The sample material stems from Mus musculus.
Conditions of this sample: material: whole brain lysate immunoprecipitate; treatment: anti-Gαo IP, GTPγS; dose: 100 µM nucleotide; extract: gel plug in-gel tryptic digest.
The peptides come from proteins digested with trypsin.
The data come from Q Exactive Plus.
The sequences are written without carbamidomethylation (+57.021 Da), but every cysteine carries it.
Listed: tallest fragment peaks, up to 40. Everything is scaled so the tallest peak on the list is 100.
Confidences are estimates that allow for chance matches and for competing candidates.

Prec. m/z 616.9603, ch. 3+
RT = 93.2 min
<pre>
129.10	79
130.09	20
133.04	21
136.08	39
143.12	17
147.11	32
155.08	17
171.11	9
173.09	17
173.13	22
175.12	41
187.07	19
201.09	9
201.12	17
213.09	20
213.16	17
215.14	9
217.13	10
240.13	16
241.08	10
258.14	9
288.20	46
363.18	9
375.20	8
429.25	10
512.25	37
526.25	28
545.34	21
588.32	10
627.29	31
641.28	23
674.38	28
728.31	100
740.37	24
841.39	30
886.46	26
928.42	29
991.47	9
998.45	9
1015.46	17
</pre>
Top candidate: KVFGIECSSISDYSEK [near certain]
Modifications: only the fixed ones; Elemental formula: C80H125N19O29S; Monoisotopic mass: 1847.8611 Da; Error: -1.1 ppm; Protein's organism: Mus musculus; Measured neutral mass: 1847.859 Da; Stretches of unproven order: K1-I5, S14-E15
Annotated peaks:
129.10 y1-18
130.09 y1-17
133.04 Imm-C(cam)
136.08 Imm-Y
143.12 int. GI-28
147.11 y1
171.11 int. GI
173.09 y3-18^2
173.13 int. SI-28
201.12 int. SI
258.14 y2-18
363.18 y3
526.25 y4
545.34 b5
641.28 y5
674.38 b6
728.31 y6
841.39 y7
928.42 y8
991.47 b9-17
998.45 y9-17
1015.46 y9